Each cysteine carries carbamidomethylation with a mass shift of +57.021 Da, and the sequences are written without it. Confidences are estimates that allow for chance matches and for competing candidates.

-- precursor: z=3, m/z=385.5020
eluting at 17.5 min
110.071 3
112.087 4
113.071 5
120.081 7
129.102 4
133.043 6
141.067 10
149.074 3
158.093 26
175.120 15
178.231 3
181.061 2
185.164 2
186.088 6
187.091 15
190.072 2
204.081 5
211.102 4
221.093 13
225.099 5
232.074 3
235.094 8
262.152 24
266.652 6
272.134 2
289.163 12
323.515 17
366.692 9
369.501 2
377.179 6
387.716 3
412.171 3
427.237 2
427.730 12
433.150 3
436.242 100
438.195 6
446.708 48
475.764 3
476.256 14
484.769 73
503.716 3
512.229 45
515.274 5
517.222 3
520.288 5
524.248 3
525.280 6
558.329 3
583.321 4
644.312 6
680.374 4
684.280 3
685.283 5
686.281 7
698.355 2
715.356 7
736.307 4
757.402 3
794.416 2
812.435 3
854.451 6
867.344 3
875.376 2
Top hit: MMCAESNRR (very high)
PTMs: only the fixed ones
Formula: C42H75N17O15S3
Calculated mass: 1153.4791 Da
Error: +4.4 ppm
Explained intensity: 31%
Bond coverage: 5 of 8
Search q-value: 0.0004
Protein match: Complement factor D (Cfd, P03953)
Position in protein: 194-202
Protein's organism: Mus musculus
Labelled peaks: R-NH3 immonium 112.087 | C(cam) immonium 133.043 | y1-NH3 158.093 | y1 175.120 | a2 235.094 | y4^2+ 266.652 | y6^2+ 366.692 | y7-NH3^2+ 438.195 | y7^2+ 446.708 | y8-NH3^2+ 503.716 | y8^2+ 512.229 | y4-NH3 515.274 | y5-NH3 644.312 | y6-NH3 715.356 | y7-NH3 875.376

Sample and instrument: The enzyme used for digestion was trypsin. The mass spectrometer used was Orbitrap Fusion Lumos, with HCD as the fragmentation method.